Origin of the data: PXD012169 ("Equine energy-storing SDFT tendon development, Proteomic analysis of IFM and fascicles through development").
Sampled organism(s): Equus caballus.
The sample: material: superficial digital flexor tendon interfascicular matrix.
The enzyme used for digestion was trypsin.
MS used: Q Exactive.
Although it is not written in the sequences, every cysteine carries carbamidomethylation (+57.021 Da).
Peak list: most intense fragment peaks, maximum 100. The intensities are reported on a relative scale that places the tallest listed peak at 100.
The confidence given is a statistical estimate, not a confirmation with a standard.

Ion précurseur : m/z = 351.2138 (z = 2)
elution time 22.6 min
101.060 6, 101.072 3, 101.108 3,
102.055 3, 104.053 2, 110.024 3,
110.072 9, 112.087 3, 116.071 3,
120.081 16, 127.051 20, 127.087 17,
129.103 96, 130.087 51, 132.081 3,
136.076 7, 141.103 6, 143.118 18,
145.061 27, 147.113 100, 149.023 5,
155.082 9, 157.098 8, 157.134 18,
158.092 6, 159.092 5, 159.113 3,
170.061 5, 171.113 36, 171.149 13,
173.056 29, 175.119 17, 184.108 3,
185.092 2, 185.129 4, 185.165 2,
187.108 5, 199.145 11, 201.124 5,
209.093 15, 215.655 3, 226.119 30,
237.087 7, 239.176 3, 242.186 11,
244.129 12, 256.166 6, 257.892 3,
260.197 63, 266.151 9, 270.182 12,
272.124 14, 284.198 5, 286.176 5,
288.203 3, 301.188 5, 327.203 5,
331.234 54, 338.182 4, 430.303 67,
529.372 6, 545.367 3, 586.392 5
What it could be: {"DGVVALK": 0.99}
Share of listed intensity explained: 73% | Bonds covered: 6 of 6 | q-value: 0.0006 | From protein: Collagen alpha-3(VI) chain (COL6A3, A0A5F5PTP6) | Location: 470-476 | Protein's organism: Equus caballus | Precursor neutral mass: 700.413 Da | Stretches of unproven order: none
Peak identities: 101.108 immonium K, 129.103 y1-H2O, 130.087 y1-NH3, 143.118 internal-VA-CO, 145.061 a2, 147.113 y1, 157.098 internal-GV, 157.134 internal-AL-CO, 171.113 internal-VA, 171.149 internal-VV-CO, 173.056 b2, 185.129 internal-AL, 199.145 internal-VV, 215.655 y4++, 242.186 y2-H2O, 244.129 a3, 256.166 internal-GVV, 260.197 y2, 270.182 internal-VVA, 272.124 b3, 284.198 internal-VAL, 327.203 internal-GVVA, 331.234 y3, 430.303 y4, 529.372 y5, 586.392 y6